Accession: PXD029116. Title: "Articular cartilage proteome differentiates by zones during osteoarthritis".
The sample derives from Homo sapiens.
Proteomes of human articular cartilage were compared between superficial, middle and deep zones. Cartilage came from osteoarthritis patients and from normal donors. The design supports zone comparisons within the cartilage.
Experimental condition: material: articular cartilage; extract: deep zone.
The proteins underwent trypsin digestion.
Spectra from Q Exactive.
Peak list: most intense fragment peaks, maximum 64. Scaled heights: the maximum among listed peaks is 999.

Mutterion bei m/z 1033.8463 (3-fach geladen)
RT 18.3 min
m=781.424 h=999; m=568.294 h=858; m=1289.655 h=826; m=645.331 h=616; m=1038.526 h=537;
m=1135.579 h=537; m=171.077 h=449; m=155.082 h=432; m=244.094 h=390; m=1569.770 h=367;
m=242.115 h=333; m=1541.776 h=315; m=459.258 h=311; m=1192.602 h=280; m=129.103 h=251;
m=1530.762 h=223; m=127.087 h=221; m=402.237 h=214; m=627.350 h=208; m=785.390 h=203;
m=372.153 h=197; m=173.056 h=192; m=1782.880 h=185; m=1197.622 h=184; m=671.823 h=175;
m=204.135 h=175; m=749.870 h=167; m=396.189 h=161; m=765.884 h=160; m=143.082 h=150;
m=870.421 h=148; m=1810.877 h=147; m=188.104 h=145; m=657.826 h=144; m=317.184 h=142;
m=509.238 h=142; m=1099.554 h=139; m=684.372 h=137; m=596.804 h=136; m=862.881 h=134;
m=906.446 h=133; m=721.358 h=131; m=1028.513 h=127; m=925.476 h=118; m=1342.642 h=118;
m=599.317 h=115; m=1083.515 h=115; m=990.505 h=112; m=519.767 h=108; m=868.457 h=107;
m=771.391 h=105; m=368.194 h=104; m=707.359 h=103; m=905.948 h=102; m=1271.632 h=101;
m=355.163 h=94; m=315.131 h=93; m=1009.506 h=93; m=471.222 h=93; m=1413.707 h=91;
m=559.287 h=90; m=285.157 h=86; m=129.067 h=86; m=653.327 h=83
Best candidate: DGAAGVKGDRGETGAVGAP(ox)GAPGPP(ox)GSPGPAGPTGK
ID confidence: 0.75
Next best: n/a
What each peak is:
y9 781.42
y13^2 568.29
y15 1289.66
y15^2 645.33
y12 1038.53
y13 1135.58
P(ox)G internal 171.08
PG internal 155.08
b3 244.09
b18 1569.77
GAP(ox) internal 242.12
a18 1541.78
y5 459.26
y14 1192.60
y1-H2O 129.10
y18 1530.76
PG-CO internal 127.09
y4 402.24
y7 627.35
b18^2 785.39
b5 372.15
b2 173.06
a21 1782.88
b15^2 671.82
y2 204.14
b17^2 749.87
P(ox)GAPG internal 396.19
y18^2 765.88
AA internal 143.08
b20^2 870.42
b21 1810.88
PGPP(ox)GS internal 509.24
y8 684.37
y14^2 596.80
y22-NH3^2 906.45
b16^2 721.36
y11 925.48
b15 1342.64
b7 599.32
y12^2 519.77
y10 868.46
b21^2 905.95
PP(ox)GS internal 355.16
b4 315.13
b6 471.22
y13-H2O^2 559.29
GAVG internal 285.16
GA internal 129.07